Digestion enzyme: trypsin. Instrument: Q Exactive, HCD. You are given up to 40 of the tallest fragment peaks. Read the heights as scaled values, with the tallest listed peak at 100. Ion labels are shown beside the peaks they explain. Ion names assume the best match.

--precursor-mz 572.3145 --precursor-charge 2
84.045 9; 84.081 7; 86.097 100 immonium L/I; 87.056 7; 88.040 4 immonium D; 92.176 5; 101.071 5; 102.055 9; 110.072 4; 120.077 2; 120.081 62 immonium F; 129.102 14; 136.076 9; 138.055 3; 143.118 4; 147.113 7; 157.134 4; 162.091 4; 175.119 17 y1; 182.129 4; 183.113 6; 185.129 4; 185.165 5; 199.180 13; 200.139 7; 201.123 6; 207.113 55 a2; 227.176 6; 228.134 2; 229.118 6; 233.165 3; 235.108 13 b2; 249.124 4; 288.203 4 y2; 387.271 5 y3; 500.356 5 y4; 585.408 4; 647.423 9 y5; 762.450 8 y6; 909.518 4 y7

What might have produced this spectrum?
SFFDFLVLR 99%

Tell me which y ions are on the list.
y1, y2, y3, y4, y5, y6 and y7.

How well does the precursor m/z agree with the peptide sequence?
Referenced to the computed m/z of 572.3135, the error is +1.8 ppm.

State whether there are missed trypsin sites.
No site was missed.

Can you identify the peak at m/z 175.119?
What appears at m/z 175.119 is y1, namely the last residue (R), charge 1+.